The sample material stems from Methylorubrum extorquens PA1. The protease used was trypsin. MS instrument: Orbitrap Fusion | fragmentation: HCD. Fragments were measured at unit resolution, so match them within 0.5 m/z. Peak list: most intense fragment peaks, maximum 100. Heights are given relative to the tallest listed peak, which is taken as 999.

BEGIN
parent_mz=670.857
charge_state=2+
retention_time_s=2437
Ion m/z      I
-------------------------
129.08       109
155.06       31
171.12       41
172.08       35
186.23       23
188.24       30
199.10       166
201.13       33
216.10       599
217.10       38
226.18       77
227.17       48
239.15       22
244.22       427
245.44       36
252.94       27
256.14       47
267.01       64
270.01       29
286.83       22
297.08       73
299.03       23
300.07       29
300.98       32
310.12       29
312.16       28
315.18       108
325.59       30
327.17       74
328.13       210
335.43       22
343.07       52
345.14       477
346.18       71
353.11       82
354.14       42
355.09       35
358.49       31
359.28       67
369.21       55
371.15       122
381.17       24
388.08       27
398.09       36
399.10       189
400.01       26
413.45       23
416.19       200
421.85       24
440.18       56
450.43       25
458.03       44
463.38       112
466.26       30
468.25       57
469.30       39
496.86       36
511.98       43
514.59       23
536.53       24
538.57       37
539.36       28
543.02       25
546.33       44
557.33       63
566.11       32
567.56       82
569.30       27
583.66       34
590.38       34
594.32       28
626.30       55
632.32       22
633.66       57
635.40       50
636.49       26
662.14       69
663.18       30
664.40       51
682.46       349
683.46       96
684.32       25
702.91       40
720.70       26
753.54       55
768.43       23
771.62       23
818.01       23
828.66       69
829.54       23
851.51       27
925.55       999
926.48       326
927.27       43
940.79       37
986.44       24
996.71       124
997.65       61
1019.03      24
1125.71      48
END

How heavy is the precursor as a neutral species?
Evaluating 2 × (m/z − 1.00728) gives 1339.699 Da.

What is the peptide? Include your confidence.
TNEAPGTIVVDPK - 0.99

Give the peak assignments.
129.08 = y1-H2O; 199.10 = b2-NH3; 216.10 = b2; 226.18 = y2-H2O; 244.22 = y2; 327.17 = b3-H2O; 328.13 = b3-NH3; 345.14 = b3; 359.28 = y3; 399.10 = b4-NH3; 400.01 = b4-NH3 M+1; 416.19 = b4; 463.38 = y9^2; 557.33 = y5; 753.54 = y7-H2O; 925.55 = y9; 926.48 = y9 M+1; 996.71 = y10; 997.65 = y10 M+1; 1125.71 = y11

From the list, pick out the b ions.
b2, b3 and b4.

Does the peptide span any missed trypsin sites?
None present.

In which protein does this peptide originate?
L,D-transpeptidase (BK022_18195, A0A1S1P385), residues 157 to 169 (not unique: other genes encoding it, 1).